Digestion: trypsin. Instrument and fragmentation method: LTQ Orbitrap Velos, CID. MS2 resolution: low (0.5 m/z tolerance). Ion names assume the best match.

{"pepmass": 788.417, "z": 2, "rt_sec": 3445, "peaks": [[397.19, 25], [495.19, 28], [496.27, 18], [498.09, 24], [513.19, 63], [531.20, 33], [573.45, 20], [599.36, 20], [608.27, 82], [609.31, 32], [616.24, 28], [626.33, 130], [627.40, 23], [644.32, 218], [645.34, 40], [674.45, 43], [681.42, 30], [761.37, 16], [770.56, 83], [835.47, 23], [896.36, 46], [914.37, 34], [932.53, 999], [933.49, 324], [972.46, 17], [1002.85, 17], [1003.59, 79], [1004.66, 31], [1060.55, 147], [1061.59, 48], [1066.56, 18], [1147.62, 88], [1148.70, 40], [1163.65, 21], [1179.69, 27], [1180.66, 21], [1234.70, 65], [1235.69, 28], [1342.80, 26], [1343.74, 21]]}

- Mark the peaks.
  397.19 → y3
626.33 → b7-H2O
627.40 → b7-H2O iso1
644.32 → b7
645.34 → b7 iso1
674.45 → y13++
835.47 → y7
932.53 → y8
933.49 → y8 iso1
1003.59 → y9
1004.66 → y9 iso1
1060.55 → y10
1061.59 → y10 iso1
1066.56 → b11
1147.62 → y11
1148.70 → y11 iso1
1179.69 → b12
1180.66 → b12 iso1
1234.70 → y12
1235.69 → y12 iso1
1342.80 → b13
1343.74 → b13 iso1

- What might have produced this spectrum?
  LDLSSGAPPDLLYSK
Confidence in the match: 0.99

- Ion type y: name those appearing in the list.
  y3, y7, y8, y9, y10, y11, y12 and y13.